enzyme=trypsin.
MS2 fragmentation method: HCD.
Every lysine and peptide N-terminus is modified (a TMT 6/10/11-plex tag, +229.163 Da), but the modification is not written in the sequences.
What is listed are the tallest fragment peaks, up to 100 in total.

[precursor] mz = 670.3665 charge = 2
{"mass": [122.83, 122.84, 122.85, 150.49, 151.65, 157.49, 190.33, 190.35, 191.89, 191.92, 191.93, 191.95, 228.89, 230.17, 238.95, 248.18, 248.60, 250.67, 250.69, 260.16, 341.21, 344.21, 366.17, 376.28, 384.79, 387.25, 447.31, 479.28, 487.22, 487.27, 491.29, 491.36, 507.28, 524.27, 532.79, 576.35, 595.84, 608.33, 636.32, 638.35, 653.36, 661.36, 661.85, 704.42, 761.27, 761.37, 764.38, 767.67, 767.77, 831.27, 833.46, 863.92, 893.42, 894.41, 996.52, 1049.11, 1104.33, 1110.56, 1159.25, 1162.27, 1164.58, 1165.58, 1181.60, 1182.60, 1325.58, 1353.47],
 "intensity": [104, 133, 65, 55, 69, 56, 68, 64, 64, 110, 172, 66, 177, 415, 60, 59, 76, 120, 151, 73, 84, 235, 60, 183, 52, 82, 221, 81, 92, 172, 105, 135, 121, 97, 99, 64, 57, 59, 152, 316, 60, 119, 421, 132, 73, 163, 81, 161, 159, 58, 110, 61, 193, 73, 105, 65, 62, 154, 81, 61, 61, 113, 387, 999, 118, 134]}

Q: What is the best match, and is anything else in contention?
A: NYEQEAK
ID confidence: 0.99
Next best: none

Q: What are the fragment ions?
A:
ion	m/z
prec-NH3²⁺	661.85
whole tag	230.17
b1	344.21
y2	447.31
b5	893.42
y1	376.28
b3	636.32
y4	704.42
b2	507.28
prec-H2O²⁺	661.36
y5	833.46
y6	996.52
a2	479.28
b4	764.38
y3	576.35
a3	608.33

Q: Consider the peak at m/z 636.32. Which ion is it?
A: Ion b3 is the peak at m/z 636.32: the first 3 residues (NYE), charge 1+.